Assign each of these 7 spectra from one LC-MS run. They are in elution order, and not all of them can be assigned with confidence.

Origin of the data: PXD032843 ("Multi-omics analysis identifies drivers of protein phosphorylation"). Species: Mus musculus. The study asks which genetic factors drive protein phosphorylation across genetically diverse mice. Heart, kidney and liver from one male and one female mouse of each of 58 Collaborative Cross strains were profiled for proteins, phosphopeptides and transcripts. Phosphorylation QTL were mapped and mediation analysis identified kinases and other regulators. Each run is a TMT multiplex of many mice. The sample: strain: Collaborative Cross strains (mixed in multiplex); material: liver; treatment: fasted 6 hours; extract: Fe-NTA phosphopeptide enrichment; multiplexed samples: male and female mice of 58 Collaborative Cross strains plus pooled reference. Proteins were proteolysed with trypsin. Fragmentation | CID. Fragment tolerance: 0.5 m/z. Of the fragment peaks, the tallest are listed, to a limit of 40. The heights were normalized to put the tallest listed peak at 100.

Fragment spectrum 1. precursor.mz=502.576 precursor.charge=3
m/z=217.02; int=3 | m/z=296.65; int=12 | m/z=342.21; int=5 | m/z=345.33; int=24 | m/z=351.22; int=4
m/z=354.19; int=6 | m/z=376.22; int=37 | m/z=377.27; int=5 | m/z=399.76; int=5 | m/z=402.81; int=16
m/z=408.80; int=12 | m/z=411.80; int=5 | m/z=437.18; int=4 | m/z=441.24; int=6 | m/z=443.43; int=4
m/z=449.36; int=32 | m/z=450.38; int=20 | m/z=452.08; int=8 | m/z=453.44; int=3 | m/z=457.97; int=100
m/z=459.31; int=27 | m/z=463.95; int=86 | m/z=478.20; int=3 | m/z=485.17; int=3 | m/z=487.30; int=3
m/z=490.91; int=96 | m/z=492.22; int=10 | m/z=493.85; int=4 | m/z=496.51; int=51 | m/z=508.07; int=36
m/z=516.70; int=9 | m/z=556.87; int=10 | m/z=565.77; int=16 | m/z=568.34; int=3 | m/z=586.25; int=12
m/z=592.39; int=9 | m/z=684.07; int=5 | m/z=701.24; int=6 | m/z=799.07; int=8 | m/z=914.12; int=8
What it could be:
1) [+229.1629]-S[+79.9663]TSVDDTDK[+229.1629] | 0.45
2) [+229.1629]-ST[+79.9663]SVDDTDK[+229.1629] | 0.25
3) [+229.1629]-STS[+79.9663]VDDTDK[+229.1629] | 0.25
Protein match: Cordon-bleu protein-like 1 (Cobll1, Q3UMF0)
Identified fragments for the leading candidate:
m/z=217.02; int=3; assignment=unassigned | m/z=296.65; int=12; assignment=y3²⁺ | m/z=342.21; int=5; assignment=unassigned | m/z=345.33; int=24; assignment=y4-H2O²⁺ or y4-NH3²⁺ | m/z=351.22; int=4; assignment=b5-H3PO4²⁺
m/z=354.19; int=6; assignment=y4²⁺ | m/z=376.22; int=37; assignment=y1 | m/z=377.27; int=5; assignment=y1 iso1 | m/z=399.76; int=5; assignment=unassigned | m/z=402.81; int=16; assignment=y5-H2O²⁺ or y5-NH3²⁺
m/z=408.80; int=12; assignment=b6-H3PO4²⁺ | m/z=411.80; int=5; assignment=y5²⁺ | m/z=437.18; int=4; assignment=unassigned | m/z=441.24; int=6; assignment=unassigned | m/z=443.43; int=4; assignment=unassigned
m/z=449.36; int=32; assignment=unassigned | m/z=450.38; int=20; assignment=unassigned | m/z=452.08; int=8; assignment=y6-H2O²⁺ | m/z=453.44; int=3; assignment=unassigned | m/z=457.97; int=100; assignment=b6²⁺
m/z=459.31; int=27; assignment=b7-H3PO4²⁺ | m/z=463.95; int=86; assignment=unassigned | m/z=478.20; int=3; assignment=unassigned | m/z=485.17; int=3; assignment=unassigned | m/z=487.30; int=3; assignment=unassigned
m/z=490.91; int=96; assignment=y2 | m/z=492.22; int=10; assignment=unassigned | m/z=493.85; int=4; assignment=unassigned | m/z=496.51; int=51; assignment=prec-H2O³⁺ | m/z=508.07; int=36; assignment=b7²⁺
m/z=516.70; int=9; assignment=b8-H3PO4²⁺ | m/z=556.87; int=10; assignment=b8-H2O²⁺ or a3 | m/z=565.77; int=16; assignment=b8²⁺ | m/z=568.34; int=3; assignment=unassigned | m/z=586.25; int=12; assignment=b4-H3PO4
m/z=592.39; int=9; assignment=y3 | m/z=684.07; int=5; assignment=b4 | m/z=701.24; int=6; assignment=b5-H3PO4 | m/z=799.07; int=8; assignment=b5 | m/z=914.12; int=8; assignment=b6

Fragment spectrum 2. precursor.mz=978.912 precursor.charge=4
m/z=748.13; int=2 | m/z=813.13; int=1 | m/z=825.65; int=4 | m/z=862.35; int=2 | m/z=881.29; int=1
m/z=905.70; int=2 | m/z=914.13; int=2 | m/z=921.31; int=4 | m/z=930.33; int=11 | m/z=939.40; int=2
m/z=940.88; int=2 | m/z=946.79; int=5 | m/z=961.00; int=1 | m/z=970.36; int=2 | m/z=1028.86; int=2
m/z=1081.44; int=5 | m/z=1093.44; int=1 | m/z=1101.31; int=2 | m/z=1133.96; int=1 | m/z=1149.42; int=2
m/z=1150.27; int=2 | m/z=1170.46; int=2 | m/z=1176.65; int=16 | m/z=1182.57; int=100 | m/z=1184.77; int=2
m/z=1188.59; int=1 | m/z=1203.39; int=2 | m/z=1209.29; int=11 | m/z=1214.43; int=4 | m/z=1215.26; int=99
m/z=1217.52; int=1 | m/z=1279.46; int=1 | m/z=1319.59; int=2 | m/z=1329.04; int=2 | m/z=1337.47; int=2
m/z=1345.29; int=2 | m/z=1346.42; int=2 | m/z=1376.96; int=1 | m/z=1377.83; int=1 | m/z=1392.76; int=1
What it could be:
1) [+229.1629]-DC[+57.0215]QDIQQLDSEENDHQLSGDDEHGS[+79.9663]HVQDPR | 0.65
2) [+229.1629]-DC[+57.0215]QDIQQLDSEENDHQLS[+79.9663]GDDEHGSHVQDPR | 0.20
3) another sequence or form | 0.15
Protein match: Asialoglycoprotein receptor 2 (Asgr2, P24721)
Identified fragments for the leading candidate:
m/z=748.13; int=2; assignment=b4 | m/z=813.13; int=1; assignment=unassigned | m/z=825.65; int=4; assignment=unassigned | m/z=862.35; int=2; assignment=unassigned | m/z=881.29; int=1; assignment=unassigned
m/z=905.70; int=2; assignment=unassigned | m/z=914.13; int=2; assignment=unassigned | m/z=921.31; int=4; assignment=unassigned | m/z=930.33; int=11; assignment=unassigned | m/z=939.40; int=2; assignment=unassigned
m/z=940.88; int=2; assignment=unassigned | m/z=946.79; int=5; assignment=unassigned | m/z=961.00; int=1; assignment=unassigned | m/z=970.36; int=2; assignment=unassigned | m/z=1028.86; int=2; assignment=unassigned
m/z=1081.44; int=5; assignment=unassigned | m/z=1093.44; int=1; assignment=unassigned | m/z=1101.31; int=2; assignment=unassigned | m/z=1133.96; int=1; assignment=unassigned | m/z=1149.42; int=2; assignment=b17²⁺
m/z=1150.27; int=2; assignment=unassigned | m/z=1170.46; int=2; assignment=unassigned | m/z=1176.65; int=16; assignment=y20²⁺ | m/z=1182.57; int=100; assignment=unassigned | m/z=1184.77; int=2; assignment=unassigned
m/z=1188.59; int=1; assignment=unassigned | m/z=1203.39; int=2; assignment=unassigned | m/z=1209.29; int=11; assignment=unassigned | m/z=1214.43; int=4; assignment=unassigned | m/z=1215.26; int=99; assignment=unassigned
m/z=1217.52; int=1; assignment=unassigned | m/z=1279.46; int=1; assignment=unassigned | m/z=1319.59; int=2; assignment=unassigned | m/z=1329.04; int=2; assignment=unassigned | m/z=1337.47; int=2; assignment=unassigned
m/z=1345.29; int=2; assignment=unassigned | m/z=1346.42; int=2; assignment=unassigned | m/z=1376.96; int=1; assignment=unassigned | m/z=1377.83; int=1; assignment=unassigned | m/z=1392.76; int=1; assignment=unassigned

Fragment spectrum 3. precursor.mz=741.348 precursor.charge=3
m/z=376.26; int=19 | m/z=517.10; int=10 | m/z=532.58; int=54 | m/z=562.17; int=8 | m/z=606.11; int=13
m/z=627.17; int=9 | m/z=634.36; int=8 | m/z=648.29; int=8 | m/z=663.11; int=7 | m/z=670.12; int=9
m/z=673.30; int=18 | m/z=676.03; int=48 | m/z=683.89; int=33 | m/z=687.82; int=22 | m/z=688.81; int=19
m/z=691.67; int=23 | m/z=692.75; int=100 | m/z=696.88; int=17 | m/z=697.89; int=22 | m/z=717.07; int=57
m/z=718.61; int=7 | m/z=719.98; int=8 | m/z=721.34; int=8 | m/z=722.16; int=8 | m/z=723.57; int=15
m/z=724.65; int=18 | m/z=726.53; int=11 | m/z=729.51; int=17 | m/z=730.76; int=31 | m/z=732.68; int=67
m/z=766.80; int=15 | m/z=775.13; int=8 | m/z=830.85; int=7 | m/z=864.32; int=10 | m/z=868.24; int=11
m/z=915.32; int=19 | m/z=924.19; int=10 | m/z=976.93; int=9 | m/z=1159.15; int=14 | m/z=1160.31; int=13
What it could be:
1) [+229.1629]-GAC[+57.0215]ST[+79.9663]PEM[+15.9949]PQFESVK[+229.1629] | 0.55
2) [+229.1629]-GAC[+57.0215]S[+79.9663]TPEM[+15.9949]PQFESVK[+229.1629] | 0.40
Protein match: Band 4.1-like protein 1 (Epb41l1, Q9Z2H5)
Identified fragments for the leading candidate:
m/z=376.26; int=19; assignment=y1 | m/z=517.10; int=10; assignment=unassigned | m/z=532.58; int=54; assignment=y7²⁺ | m/z=562.17; int=8; assignment=y3 | m/z=606.11; int=13; assignment=y8²⁺
m/z=627.17; int=9; assignment=unassigned | m/z=634.36; int=8; assignment=unassigned | m/z=648.29; int=8; assignment=unassigned | m/z=663.11; int=7; assignment=unassigned | m/z=670.12; int=9; assignment=unassigned
m/z=673.30; int=18; assignment=y4-H2O | m/z=676.03; int=48; assignment=unassigned | m/z=683.89; int=33; assignment=b10-H2O²⁺ | m/z=687.82; int=22; assignment=unassigned | m/z=688.81; int=19; assignment=unassigned
m/z=691.67; int=23; assignment=unassigned | m/z=692.75; int=100; assignment=b10²⁺ | m/z=696.88; int=17; assignment=unassigned | m/z=697.89; int=22; assignment=unassigned | m/z=717.07; int=57; assignment=unassigned
m/z=718.61; int=7; assignment=y10²⁺ | m/z=719.98; int=8; assignment=unassigned | m/z=721.34; int=8; assignment=unassigned | m/z=722.16; int=8; assignment=unassigned | m/z=723.57; int=15; assignment=unassigned
m/z=724.65; int=18; assignment=unassigned | m/z=726.53; int=11; assignment=unassigned | m/z=729.51; int=17; assignment=unassigned | m/z=730.76; int=31; assignment=unassigned | m/z=732.68; int=67; assignment=unassigned
m/z=766.80; int=15; assignment=b11²⁺ | m/z=775.13; int=8; assignment=unassigned | m/z=830.85; int=7; assignment=b12²⁺ | m/z=864.32; int=10; assignment=unassigned | m/z=868.24; int=11; assignment=unassigned
m/z=915.32; int=19; assignment=unassigned | m/z=924.19; int=10; assignment=b14²⁺ or y13-H2O²⁺ | m/z=976.93; int=9; assignment=unassigned | m/z=1159.15; int=14; assignment=unassigned | m/z=1160.31; int=13; assignment=unassigned

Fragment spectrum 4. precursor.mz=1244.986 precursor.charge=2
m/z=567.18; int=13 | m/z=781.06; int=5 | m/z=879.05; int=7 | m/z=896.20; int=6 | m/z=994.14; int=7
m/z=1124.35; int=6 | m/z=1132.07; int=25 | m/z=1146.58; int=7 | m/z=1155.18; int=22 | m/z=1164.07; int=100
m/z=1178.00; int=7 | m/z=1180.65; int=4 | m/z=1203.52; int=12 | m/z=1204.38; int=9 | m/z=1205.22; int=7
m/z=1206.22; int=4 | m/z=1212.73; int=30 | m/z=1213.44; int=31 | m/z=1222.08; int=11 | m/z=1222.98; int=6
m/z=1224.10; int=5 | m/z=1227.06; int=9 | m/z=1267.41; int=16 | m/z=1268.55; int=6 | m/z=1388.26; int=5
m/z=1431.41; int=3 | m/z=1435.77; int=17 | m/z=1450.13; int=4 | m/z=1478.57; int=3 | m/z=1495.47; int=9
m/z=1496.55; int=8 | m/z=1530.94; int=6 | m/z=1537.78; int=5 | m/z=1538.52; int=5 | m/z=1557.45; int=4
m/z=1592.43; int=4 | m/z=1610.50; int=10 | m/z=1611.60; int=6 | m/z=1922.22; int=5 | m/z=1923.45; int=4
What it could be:
1) [+229.1629]-S[+79.9663]M[+15.9949]GYDDLDYGM[+15.9949]MSDYGTAR | 0.30
2) [+229.1629]-S[+79.9663]M[+15.9949]GYDDLDYGMM[+15.9949]SDYGTAR | 0.25
3) another sequence or form | 0.45
Identified fragments for the leading candidate:
m/z=567.18; int=13; assignment=y5 | m/z=781.06; int=5; assignment=b5-H3PO4 | m/z=879.05; int=7; assignment=b5 | m/z=896.20; int=6; assignment=b6-H3PO4 | m/z=994.14; int=7; assignment=b6
m/z=1124.35; int=6; assignment=b8-H3PO4 | m/z=1132.07; int=25; assignment=unassigned | m/z=1146.58; int=7; assignment=unassigned | m/z=1155.18; int=22; assignment=unassigned | m/z=1164.07; int=100; assignment=unassigned
m/z=1178.00; int=7; assignment=unassigned | m/z=1180.65; int=4; assignment=unassigned | m/z=1203.52; int=12; assignment=unassigned | m/z=1204.38; int=9; assignment=unassigned | m/z=1205.22; int=7; assignment=unassigned
m/z=1206.22; int=4; assignment=unassigned | m/z=1212.73; int=30; assignment=unassigned | m/z=1213.44; int=31; assignment=unassigned | m/z=1222.08; int=11; assignment=unassigned | m/z=1222.98; int=6; assignment=unassigned
m/z=1224.10; int=5; assignment=unassigned | m/z=1227.06; int=9; assignment=unassigned | m/z=1267.41; int=16; assignment=y11 | m/z=1268.55; int=6; assignment=y11 iso1 | m/z=1388.26; int=5; assignment=unassigned
m/z=1431.41; int=3; assignment=unassigned | m/z=1435.77; int=17; assignment=unassigned | m/z=1450.13; int=4; assignment=unassigned | m/z=1478.57; int=3; assignment=y13-NH3 | m/z=1495.47; int=9; assignment=y13
m/z=1496.55; int=8; assignment=y13 iso1 | m/z=1530.94; int=6; assignment=unassigned | m/z=1537.78; int=5; assignment=unassigned | m/z=1538.52; int=5; assignment=unassigned | m/z=1557.45; int=4; assignment=unassigned
m/z=1592.43; int=4; assignment=y14-H2O | m/z=1610.50; int=10; assignment=y14 | m/z=1611.60; int=6; assignment=y14 iso1 | m/z=1922.22; int=5; assignment=unassigned | m/z=1923.45; int=4; assignment=unassigned

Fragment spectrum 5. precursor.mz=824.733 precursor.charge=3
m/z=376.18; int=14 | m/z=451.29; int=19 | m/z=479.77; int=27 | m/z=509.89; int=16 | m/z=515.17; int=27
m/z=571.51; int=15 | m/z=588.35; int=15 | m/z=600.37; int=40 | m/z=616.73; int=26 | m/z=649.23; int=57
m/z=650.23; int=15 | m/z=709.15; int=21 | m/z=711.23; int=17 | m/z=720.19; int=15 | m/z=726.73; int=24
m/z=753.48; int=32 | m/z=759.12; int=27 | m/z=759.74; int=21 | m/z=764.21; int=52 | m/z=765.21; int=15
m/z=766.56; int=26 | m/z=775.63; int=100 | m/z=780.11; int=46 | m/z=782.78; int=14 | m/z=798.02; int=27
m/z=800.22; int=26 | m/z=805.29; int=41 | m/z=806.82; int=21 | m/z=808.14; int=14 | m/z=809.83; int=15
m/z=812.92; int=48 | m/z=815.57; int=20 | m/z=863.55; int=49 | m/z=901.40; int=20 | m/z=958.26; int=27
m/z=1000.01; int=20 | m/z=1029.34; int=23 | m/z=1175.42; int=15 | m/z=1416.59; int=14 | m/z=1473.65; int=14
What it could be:
1) [+229.1629]-QQSFS[+79.9663]GSLEGLAGHDGSEK[+229.1629] | 0.35
2) [+229.1629]-QQSFSGS[+79.9663]LEGLAGHDGSEK[+229.1629] | 0.35
3) [+229.1629]-QQS[+79.9663]FSGSLEGLAGHDGSEK[+229.1629] | 0.30
Protein match: Pleckstrin homology domain-containing family G member 3 (Plekhg3, Q4VAC9)
Identified fragments for the leading candidate:
m/z=376.18; int=14; assignment=y1 | m/z=451.29; int=19; assignment=y6²⁺ | m/z=479.77; int=27; assignment=y7²⁺ | m/z=509.89; int=16; assignment=unassigned | m/z=515.17; int=27; assignment=y8²⁺
m/z=571.51; int=15; assignment=y9²⁺ | m/z=588.35; int=15; assignment=b9-H3PO4²⁺ | m/z=600.37; int=40; assignment=y10²⁺ | m/z=616.73; int=26; assignment=b10-H3PO4²⁺ | m/z=649.23; int=57; assignment=y4
m/z=650.23; int=15; assignment=y4 iso1 | m/z=709.15; int=21; assignment=b12-H3PO4²⁺ | m/z=711.23; int=17; assignment=unassigned | m/z=720.19; int=15; assignment=b4 | m/z=726.73; int=24; assignment=unassigned
m/z=753.48; int=32; assignment=unassigned | m/z=759.12; int=27; assignment=unassigned | m/z=759.74; int=21; assignment=unassigned | m/z=764.21; int=52; assignment=y5 | m/z=765.21; int=15; assignment=y5 iso1
m/z=766.56; int=26; assignment=unassigned | m/z=775.63; int=100; assignment=unassigned | m/z=780.11; int=46; assignment=unassigned | m/z=782.78; int=14; assignment=unassigned | m/z=798.02; int=27; assignment=unassigned
m/z=800.22; int=26; assignment=unassigned | m/z=805.29; int=41; assignment=unassigned | m/z=806.82; int=21; assignment=unassigned | m/z=808.14; int=14; assignment=unassigned | m/z=809.83; int=15; assignment=unassigned
m/z=812.92; int=48; assignment=unassigned | m/z=815.57; int=20; assignment=unassigned | m/z=863.55; int=49; assignment=b15-H3PO4²⁺ | m/z=901.40; int=20; assignment=y6 | m/z=958.26; int=27; assignment=y7
m/z=1000.01; int=20; assignment=b18-H3PO4²⁺ | m/z=1029.34; int=23; assignment=y8 | m/z=1175.42; int=15; assignment=b9-H3PO4 | m/z=1416.59; int=14; assignment=b12-H3PO4 | m/z=1473.65; int=14; assignment=b13-H3PO4

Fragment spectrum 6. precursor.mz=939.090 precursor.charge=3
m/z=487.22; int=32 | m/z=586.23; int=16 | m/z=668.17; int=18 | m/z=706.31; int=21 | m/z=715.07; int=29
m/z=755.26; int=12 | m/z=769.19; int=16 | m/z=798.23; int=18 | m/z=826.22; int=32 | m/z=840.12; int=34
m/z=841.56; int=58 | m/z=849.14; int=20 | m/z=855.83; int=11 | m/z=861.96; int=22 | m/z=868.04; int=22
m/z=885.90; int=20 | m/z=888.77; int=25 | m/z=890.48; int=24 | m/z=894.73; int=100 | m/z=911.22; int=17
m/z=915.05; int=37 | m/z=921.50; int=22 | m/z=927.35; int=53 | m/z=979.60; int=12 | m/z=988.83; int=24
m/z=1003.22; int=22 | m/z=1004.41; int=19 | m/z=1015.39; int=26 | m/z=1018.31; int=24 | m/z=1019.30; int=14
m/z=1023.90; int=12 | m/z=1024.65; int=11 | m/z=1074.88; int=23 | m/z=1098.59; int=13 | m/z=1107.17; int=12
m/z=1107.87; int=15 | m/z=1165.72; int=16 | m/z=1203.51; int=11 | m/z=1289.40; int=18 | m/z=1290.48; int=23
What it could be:
1) [+229.1629]-DQLPDGYSTT[+79.9663]PGGTLYATT[+79.9663]PGGTR | 0.25
2) [+229.1629]-DQLPDGYS[+79.9663]TTPGGTLYATT[+79.9663]PGGTR | 0.20
3) [+229.1629]-DQLPDGYSTTPGGT[+79.9663]LYATT[+79.9663]PGGTR | 0.10
4) [+229.1629]-DQLPDGYST[+79.9663]TPGGTLYATT[+79.9663]PGGTR | 0.10
5) another sequence or form | 0.35
Identified fragments for the leading candidate:
m/z=487.22; int=32; assignment=y5 | m/z=586.23; int=16; assignment=b3 | m/z=668.17; int=18; assignment=y6 | m/z=706.31; int=21; assignment=unassigned | m/z=715.07; int=29; assignment=y14²⁺
m/z=755.26; int=12; assignment=unassigned | m/z=769.19; int=16; assignment=y7 | m/z=798.23; int=18; assignment=b5 | m/z=826.22; int=32; assignment=unassigned | m/z=840.12; int=34; assignment=y8
m/z=841.56; int=58; assignment=unassigned | m/z=849.14; int=20; assignment=unassigned | m/z=855.83; int=11; assignment=y16²⁺ | m/z=861.96; int=22; assignment=unassigned | m/z=868.04; int=22; assignment=unassigned
m/z=885.90; int=20; assignment=unassigned | m/z=888.77; int=25; assignment=unassigned | m/z=890.48; int=24; assignment=unassigned | m/z=894.73; int=100; assignment=unassigned | m/z=911.22; int=17; assignment=unassigned
m/z=915.05; int=37; assignment=unassigned | m/z=921.50; int=22; assignment=unassigned | m/z=927.35; int=53; assignment=unassigned | m/z=979.60; int=12; assignment=unassigned | m/z=988.83; int=24; assignment=b16²⁺
m/z=1003.22; int=22; assignment=y9 | m/z=1004.41; int=19; assignment=unassigned | m/z=1015.39; int=26; assignment=unassigned | m/z=1018.31; int=24; assignment=b7 | m/z=1019.30; int=14; assignment=b7 iso1
m/z=1023.90; int=12; assignment=b17²⁺ | m/z=1024.65; int=11; assignment=unassigned | m/z=1074.88; int=23; assignment=b18²⁺ | m/z=1098.59; int=13; assignment=unassigned | m/z=1107.17; int=12; assignment=unassigned
m/z=1107.87; int=15; assignment=unassigned | m/z=1165.72; int=16; assignment=unassigned | m/z=1203.51; int=11; assignment=unassigned | m/z=1289.40; int=18; assignment=b10-H3PO4 | m/z=1290.48; int=23; assignment=unassigned

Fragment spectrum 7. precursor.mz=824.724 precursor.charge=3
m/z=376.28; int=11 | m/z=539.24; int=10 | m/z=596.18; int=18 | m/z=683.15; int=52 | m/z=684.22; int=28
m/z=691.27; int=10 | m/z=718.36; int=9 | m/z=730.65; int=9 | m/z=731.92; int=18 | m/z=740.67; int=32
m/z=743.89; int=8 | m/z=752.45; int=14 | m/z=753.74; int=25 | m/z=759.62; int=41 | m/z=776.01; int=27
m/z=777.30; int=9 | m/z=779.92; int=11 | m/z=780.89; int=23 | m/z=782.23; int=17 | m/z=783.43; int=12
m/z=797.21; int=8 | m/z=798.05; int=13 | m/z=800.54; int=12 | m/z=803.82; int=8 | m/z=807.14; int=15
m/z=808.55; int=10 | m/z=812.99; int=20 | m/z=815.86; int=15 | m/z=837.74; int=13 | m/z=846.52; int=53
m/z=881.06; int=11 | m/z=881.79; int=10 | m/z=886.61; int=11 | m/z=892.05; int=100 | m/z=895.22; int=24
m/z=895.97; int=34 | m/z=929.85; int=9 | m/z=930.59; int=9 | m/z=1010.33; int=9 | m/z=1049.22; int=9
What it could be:
1) [+229.1629]-RS[+79.9663]SGGGS[+79.9663]EANGLDLVSGYK[+229.1629] | 0.35
2) [+229.1629]-RSS[+79.9663]GGGS[+79.9663]EANGLDLVSGYK[+229.1629] | 0.35
3) [+229.1629]-RS[+79.9663]S[+79.9663]GGGSEANGLDLVSGYK[+229.1629] | 0.25
Protein match: Tight junction protein ZO-3 (Tjp3, Q9QXY1)
Identified fragments for the leading candidate:
m/z=376.28; int=11; assignment=y1 | m/z=539.24; int=10; assignment=y2 | m/z=596.18; int=18; assignment=y3 | m/z=683.15; int=52; assignment=y4 or y11²⁺ | m/z=684.22; int=28; assignment=unassigned
m/z=691.27; int=10; assignment=unassigned | m/z=718.36; int=9; assignment=unassigned | m/z=730.65; int=9; assignment=unassigned | m/z=731.92; int=18; assignment=b12²⁺ | m/z=740.67; int=32; assignment=b13-H3PO4²⁺
m/z=743.89; int=8; assignment=unassigned | m/z=752.45; int=14; assignment=unassigned | m/z=753.74; int=25; assignment=unassigned | m/z=759.62; int=41; assignment=unassigned | m/z=776.01; int=27; assignment=unassigned
m/z=777.30; int=9; assignment=unassigned | m/z=779.92; int=11; assignment=unassigned | m/z=780.89; int=23; assignment=unassigned | m/z=782.23; int=17; assignment=y5 | m/z=783.43; int=12; assignment=unassigned
m/z=797.21; int=8; assignment=unassigned | m/z=798.05; int=13; assignment=unassigned | m/z=800.54; int=12; assignment=unassigned | m/z=803.82; int=8; assignment=unassigned | m/z=807.14; int=15; assignment=unassigned
m/z=808.55; int=10; assignment=unassigned | m/z=812.99; int=20; assignment=unassigned | m/z=815.86; int=15; assignment=unassigned | m/z=837.74; int=13; assignment=unassigned | m/z=846.52; int=53; assignment=b15-H3PO4²⁺
m/z=881.06; int=11; assignment=unassigned | m/z=881.79; int=10; assignment=unassigned | m/z=886.61; int=11; assignment=unassigned | m/z=892.05; int=100; assignment=unassigned | m/z=895.22; int=24; assignment=y6 or b15²⁺
m/z=895.97; int=34; assignment=unassigned | m/z=929.85; int=9; assignment=b16-H2O²⁺ | m/z=930.59; int=9; assignment=unassigned | m/z=1010.33; int=9; assignment=y7 | m/z=1049.22; int=9; assignment=b18²⁺